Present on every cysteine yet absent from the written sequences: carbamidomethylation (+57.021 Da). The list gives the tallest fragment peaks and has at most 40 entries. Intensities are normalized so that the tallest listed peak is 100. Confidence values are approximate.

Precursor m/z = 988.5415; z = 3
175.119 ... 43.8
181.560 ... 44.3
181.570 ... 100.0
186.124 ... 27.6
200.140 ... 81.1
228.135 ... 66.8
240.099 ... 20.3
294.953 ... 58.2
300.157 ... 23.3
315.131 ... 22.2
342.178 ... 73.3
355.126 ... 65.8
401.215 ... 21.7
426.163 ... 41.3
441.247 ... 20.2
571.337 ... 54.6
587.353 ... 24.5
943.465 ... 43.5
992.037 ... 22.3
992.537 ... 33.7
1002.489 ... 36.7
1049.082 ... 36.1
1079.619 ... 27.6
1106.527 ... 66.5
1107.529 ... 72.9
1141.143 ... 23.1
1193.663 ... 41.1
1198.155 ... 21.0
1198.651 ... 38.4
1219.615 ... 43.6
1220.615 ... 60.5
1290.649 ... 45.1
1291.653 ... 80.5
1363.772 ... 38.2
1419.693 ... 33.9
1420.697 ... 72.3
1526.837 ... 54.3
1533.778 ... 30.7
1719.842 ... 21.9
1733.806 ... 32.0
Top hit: NINVQDALLTNQLYK[Acetyl]NHELLK[Acetyl]LER 0.40
Measured neutral mass: 2962.603 Da
Peak identities: [(175.119, "y1+"), (587.353, "y4+"), (1079.619, "y8+"), (1193.663, "y9+"), (1363.772, "y10+"), (1526.837, "y11+"), (992.037, "y15++"), (1198.155, "y19++"), (228.135, "b2+"), (342.178, "b3+"), (441.247, "b4+"), (200.140, "a2+"), (300.157, "internal DAL"), (315.131, "internal QDA"), (992.537, "y15++ 13C"), (1198.651, "y19++ 13C")]

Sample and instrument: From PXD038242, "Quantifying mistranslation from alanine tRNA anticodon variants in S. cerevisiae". Sampled organism(s): Saccharomyces cerevisiae. The sample: material: cells; medium: medium lacking leucine and uracil. The digest was prepared with trypsin. Instrument: Orbitrap Eclipse; fragmentation: HCD.